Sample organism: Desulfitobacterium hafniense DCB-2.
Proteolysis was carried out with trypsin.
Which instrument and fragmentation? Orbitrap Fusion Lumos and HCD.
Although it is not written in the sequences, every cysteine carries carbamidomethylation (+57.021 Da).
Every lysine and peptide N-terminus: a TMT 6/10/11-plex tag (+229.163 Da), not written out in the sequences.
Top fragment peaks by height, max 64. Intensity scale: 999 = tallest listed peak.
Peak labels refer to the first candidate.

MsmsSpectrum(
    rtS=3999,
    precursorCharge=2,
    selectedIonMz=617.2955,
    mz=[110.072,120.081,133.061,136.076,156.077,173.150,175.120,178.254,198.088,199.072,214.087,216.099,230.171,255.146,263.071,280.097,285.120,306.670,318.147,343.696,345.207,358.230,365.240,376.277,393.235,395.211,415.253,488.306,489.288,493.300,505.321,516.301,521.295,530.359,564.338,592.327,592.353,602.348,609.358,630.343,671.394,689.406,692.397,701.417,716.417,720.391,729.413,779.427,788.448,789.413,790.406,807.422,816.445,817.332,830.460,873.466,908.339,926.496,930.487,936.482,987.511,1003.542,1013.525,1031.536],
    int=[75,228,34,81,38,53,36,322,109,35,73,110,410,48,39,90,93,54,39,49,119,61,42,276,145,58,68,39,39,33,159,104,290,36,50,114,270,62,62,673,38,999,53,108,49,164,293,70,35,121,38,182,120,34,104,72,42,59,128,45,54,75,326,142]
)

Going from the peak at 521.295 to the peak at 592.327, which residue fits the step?
The interval measures 71.032 and matches alanine (A), residue mass 71.037.

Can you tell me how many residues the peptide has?
Residue count: 8.

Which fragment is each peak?
120.081 imm. F, 133.061 y1, 136.076 imm. Y, 216.099 y2-CH4SO, 230.171 intact tag, 263.071 y2-NH3, 280.097 y2, 365.240 a1, 393.235 b1, 493.300 a2, 521.295 b2, 564.338 a3, 592.327 b3, 692.397 a4, 720.391 b4, 779.427 a5, 789.413 b5-H2O, 807.422 b5, 936.482 b6-H2O

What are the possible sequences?
- YQAQSFM(+15.99)N 0.99